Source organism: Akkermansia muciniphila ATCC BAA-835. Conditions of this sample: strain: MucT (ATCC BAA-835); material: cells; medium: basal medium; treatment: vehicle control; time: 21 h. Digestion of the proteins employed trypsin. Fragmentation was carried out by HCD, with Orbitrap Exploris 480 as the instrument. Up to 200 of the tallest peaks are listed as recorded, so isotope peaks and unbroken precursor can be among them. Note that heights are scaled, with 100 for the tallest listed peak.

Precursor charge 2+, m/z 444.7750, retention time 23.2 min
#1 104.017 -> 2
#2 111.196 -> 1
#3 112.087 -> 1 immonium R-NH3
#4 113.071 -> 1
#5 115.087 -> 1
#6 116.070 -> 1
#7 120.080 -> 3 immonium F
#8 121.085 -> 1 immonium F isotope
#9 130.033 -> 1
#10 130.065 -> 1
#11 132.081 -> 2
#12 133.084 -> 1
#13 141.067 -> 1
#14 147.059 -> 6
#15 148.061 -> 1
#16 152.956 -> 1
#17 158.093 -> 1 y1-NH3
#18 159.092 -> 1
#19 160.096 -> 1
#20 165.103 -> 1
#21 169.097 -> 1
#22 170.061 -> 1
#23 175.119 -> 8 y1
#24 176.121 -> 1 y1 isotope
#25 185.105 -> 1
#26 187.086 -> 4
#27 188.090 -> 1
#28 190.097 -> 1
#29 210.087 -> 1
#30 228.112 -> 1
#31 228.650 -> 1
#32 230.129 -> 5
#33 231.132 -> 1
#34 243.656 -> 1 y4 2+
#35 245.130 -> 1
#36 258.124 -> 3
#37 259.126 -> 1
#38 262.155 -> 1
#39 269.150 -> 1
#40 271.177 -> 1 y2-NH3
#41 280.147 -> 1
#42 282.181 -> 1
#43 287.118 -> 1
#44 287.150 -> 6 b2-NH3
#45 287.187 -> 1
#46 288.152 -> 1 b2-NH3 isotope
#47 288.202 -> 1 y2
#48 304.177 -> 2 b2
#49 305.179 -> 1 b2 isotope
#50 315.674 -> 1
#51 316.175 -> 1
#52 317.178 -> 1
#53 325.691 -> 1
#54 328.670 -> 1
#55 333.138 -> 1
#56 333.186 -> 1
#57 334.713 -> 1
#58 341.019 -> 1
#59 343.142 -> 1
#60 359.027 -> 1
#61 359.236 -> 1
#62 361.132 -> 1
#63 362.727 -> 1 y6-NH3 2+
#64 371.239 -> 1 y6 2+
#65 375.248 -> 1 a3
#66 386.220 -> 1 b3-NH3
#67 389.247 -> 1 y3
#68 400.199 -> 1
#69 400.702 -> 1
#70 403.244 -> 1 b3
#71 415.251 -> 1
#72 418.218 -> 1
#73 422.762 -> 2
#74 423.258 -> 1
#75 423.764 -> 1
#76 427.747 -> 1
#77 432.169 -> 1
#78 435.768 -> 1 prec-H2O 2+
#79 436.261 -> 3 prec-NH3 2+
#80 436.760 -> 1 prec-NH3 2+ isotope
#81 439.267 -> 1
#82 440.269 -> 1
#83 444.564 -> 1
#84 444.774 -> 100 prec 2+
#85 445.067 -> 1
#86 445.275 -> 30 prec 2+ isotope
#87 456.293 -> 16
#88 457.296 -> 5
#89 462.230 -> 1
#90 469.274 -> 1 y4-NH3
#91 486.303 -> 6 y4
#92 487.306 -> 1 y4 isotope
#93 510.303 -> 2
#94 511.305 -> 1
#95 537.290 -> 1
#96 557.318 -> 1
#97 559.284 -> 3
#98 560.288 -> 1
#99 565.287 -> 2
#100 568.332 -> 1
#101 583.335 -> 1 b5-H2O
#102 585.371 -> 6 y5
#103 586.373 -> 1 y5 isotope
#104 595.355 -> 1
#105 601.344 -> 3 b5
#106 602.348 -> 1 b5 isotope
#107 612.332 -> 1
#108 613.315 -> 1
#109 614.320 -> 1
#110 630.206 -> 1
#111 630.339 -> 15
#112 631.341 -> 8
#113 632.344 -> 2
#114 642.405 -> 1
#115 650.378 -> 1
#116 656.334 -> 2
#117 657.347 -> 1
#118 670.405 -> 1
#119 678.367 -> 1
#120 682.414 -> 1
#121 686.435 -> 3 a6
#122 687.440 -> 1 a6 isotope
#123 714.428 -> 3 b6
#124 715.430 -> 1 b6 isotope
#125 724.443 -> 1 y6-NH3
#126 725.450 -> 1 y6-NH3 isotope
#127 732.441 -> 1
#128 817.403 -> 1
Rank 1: FRVPTLR
Match probability: 99%
Close rivals: none close
PTMs: none
Formula: C41H69N13O9
Theoretical neutral mass: 887.5341 Da
Explained intensity: 61%
Cleavages seen: 6 of 6
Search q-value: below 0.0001
Source protein: Cytochrome-c peroxidase (Amuc_1091, B2UR32)
Location: 387-393
Protein's organism: Akkermansia muciniphila
Precursor neutral mass: 887.535 Da
Residues the ladder does not order: none
Looks chimeric with: FRNFLPPESAR/3 at m/z 445.24, with 333.186 y3, 418.218 b3, 462.230 y4, 559.284 y5, 565.287 b4, 656.334 y6, 678.367 b5